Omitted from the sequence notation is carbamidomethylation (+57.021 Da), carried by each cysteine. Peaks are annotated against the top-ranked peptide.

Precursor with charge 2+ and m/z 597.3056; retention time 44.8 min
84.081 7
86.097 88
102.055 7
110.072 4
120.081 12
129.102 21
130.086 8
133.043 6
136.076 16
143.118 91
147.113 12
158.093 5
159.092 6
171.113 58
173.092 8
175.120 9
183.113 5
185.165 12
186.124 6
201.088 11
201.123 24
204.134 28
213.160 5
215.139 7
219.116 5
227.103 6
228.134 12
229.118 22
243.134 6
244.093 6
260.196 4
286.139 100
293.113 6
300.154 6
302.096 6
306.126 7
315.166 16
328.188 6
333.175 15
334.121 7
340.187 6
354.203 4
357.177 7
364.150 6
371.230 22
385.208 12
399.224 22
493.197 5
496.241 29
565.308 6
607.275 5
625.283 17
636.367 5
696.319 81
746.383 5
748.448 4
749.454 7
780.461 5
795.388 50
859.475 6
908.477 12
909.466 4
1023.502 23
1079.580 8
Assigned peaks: {"y1+ +K": 147.113, "y2+ +G": 204.134, "y3+ +E": 333.175, "y4+ +Y": 496.241, "y5+ +E": 625.283, "y6+ +A": 696.319, "y7+ +V": 795.388, "y8+ +L": 908.477, "y9+ +D": 1023.502, "b2+ +GL": 171.113, "b3+ +D": 286.139, "b4+ +L": 399.224, "y1-H2O+": 129.102, "y1-NH3+": 130.086, "y2-H2O+": 186.124, "y3-H2O+": 315.166, "y5-H2O+": 607.275, "a2+": 143.118, "a4+": 371.230, "AE-CO internal": 173.092, "LV-CO internal": 185.165, "AE internal": 201.088, "LD-CO internal": 201.123, "LV internal": 213.160, "LD internal": 229.118, "EY internal": 293.113, "VAE internal": 300.154, "DLV internal": 328.188, "AEY internal": 364.150, "imm K-NH3": 84.081, "imm L/I": 86.097, "imm E": 102.055, "imm Y": 136.076}
Possible peptides:
1. GLDLVAEYEGK | confident, 99%
PTMs: none; Elemental formula: C53H84N12O19; Precursor mass error: -0.8 ppm; Bonds covered: 9 of 10; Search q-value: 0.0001; Source protein: aralkylamine N-acetyltransferase (PSYICH_LOCUS6081, A0A9P0CNP1); Protein positions: 62-72; Species: Psylliodes chrysocephalus; Precursor neutral mass: 1192.597 Da

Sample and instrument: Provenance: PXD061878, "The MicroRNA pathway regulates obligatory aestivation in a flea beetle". Organism of origin: Psylliodes chrysocephalus. Sample conditions: material: whole body, adult females (pool of 4). Peptides were generated by digestion with trypsin. Fragmentation was carried out by HCD, with Q Exactive as the instrument.